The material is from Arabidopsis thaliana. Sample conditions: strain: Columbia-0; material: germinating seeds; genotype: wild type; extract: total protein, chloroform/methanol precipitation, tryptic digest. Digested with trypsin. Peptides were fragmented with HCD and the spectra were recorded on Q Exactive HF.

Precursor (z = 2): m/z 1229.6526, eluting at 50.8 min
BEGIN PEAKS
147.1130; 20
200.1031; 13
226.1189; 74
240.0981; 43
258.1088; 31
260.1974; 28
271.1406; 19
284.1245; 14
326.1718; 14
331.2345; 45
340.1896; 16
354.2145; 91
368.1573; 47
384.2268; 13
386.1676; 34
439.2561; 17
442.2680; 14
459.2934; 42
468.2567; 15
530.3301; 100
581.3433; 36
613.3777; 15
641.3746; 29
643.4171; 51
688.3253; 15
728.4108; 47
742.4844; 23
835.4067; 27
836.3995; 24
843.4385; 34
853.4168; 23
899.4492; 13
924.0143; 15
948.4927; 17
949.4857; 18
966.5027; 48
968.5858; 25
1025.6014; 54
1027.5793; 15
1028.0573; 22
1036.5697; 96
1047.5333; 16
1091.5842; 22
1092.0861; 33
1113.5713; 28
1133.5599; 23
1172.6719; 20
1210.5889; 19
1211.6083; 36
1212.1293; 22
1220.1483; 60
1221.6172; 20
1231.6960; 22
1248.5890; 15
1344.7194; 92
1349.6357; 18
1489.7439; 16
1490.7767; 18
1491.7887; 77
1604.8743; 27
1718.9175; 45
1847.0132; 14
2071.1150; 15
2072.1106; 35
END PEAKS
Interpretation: EQQPQKNIFN[Deamidated]GFGPEVIAQALK selected as M+1 (fairly high, 90%)
PTMs: deamidation on N10; Formula: C111H173N29O34; Backbone bonds with an ion: 17 of 21; Measured neutral mass: 2457.291 Da (M+1 peak); Residues the ladder does not order: E1-Q2, P4-Q5, N10-G11, P14-E15
Labelled peaks: y1 (147.1130), internal AQ (200.1031), internal QP (226.1189), b2-H2O (240.0981), b2 (258.1088), y2 (260.1974), internal AQA (271.1406), internal GPE (284.1245), internal PEV (326.1718), y3 (331.2345), internal PQK (354.2145), b3-H2O (368.1573), internal IAQA (384.2268), b3 (386.1676), internal PEVI (439.2561), y4-NH3 (442.2680), y4 (459.2934), internal PQKN (468.2567), y5 (530.3301), internal PQKNI (581.3433), y6 (643.4171), internal PQKNIF (728.4108), y7 (742.4844), b7-H2O (835.4067), b7-NH3 (836.3995), b7 (853.4168), y17(2+) (924.0143), b8-H2O (948.4927), b8 (966.5027), y9 (968.5858), y10 (1025.6014), y19-NH3(2+) (1028.0573), y19(2+) (1036.5697), y20-H2O(2+) (1091.5842), y20-NH3(2+) (1092.0861), b9 (1113.5713), y11 (1172.6719), b10-H2O (1210.5889), precursor-H2O(2+) (1220.1483), y13 (1344.7194), y14 (1491.7887), y15 (1604.8743), y16 (1718.9175), y17 (1847.0132), y19 (2072.1106)